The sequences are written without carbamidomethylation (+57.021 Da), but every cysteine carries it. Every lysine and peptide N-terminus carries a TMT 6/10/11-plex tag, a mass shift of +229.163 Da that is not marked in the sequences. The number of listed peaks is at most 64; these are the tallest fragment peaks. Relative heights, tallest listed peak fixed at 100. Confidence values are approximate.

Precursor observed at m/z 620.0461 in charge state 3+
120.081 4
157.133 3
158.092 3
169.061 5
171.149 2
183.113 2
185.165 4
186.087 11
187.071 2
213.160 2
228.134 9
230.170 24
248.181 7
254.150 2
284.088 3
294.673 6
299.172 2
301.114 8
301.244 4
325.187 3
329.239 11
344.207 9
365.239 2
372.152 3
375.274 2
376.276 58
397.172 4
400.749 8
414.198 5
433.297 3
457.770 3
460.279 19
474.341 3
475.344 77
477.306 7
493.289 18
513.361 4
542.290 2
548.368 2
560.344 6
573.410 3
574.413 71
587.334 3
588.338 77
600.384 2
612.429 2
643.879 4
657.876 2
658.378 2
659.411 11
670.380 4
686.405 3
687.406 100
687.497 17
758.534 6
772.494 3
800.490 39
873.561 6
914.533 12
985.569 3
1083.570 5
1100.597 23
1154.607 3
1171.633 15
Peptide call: VMQVLNADAIVVK, 99%
Modified residues: only the fixed ones
Molecular formula: C78[13C]8H150N18[15N]2O22S
Calculated monoisotopic mass: 1857.1163 Da
Precursor error: +0.1 ppm
Protein's organism: Rattus norvegicus
Order not shown by the fragments: none
Peaks accounted for:
mz,ion
687.41,b4
475.34,y2
588.34,b3
574.41,y3
376.28,y1
800.49,b5
230.17,cleaved tag
1100.60,b8
460.28,b2
687.50,y4
1171.63,b9
914.53,b6
186.09,internal-NA
659.41,a4
329.24,b1
228.13,internal-QV
301.11,internal-NAD
758.53,y5
560.34,a3
873.56,y6
414.20,internal-LNAD
1083.57,b8-NH3
301.24,a1
185.17,internal-VL-CO
670.38,b4-NH3
158.09,internal-NA-CO
372.15,internal-NADA
985.57,b7
772.49,a5
1154.61,b9-NH3
187.07,internal-AD
299.17,internal-LNA
213.16,internal-VL

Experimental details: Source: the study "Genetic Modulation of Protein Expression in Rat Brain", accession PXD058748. Origin (species): Rattus norvegicus. The sample: material: whole brain. Protein digestion was performed with trypsin. Fragmentation: HCD; instrument: Orbitrap Fusion.